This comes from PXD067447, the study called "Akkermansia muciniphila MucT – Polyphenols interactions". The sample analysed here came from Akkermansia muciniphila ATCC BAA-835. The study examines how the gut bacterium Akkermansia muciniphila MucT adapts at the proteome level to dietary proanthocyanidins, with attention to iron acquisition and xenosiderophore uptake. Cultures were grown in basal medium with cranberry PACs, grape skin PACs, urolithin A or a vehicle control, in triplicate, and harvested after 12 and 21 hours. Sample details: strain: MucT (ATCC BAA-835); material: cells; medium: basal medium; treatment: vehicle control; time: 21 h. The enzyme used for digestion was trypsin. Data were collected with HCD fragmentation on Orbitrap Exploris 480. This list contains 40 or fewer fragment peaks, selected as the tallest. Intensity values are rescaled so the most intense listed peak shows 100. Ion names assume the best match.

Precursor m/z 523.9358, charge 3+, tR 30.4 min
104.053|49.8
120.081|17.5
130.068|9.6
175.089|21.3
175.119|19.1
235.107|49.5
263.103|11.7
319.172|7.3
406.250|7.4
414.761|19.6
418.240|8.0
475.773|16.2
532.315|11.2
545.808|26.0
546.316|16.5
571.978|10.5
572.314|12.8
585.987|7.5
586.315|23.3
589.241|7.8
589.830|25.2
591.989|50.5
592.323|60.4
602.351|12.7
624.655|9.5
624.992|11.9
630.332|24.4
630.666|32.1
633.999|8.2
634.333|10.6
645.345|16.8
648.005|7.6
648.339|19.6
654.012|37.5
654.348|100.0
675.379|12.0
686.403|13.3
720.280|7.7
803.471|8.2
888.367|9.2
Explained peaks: 175.119 = y1; 319.172 = y3; 418.240 = y4; 675.379 = y6; 803.471 = y7; 475.773 = y8 2+; 532.315 = y9 2+; 589.830 = y10 2+; 654.348 = y11 2+; 263.103 = b2; 645.345 = y11-H2O 2+; 235.107 = a2; 120.081 = F immonium
First choice: DFEDIFKEKVGSR - near certain, 99%
Modified residues: none | Formula: C70H108N18O23 | Theoretical neutral mass: 1568.7835 Da | Error: +1.3 ppm | Matched intensity: 36% | Cleavages seen: 9 of 12 | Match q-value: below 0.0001 | Protein match: Nucleotidyl transferase domain-containing protein (Amuc_0031, B2UL89) | Protein positions: 44-56 | Neutral mass: 1568.786 Da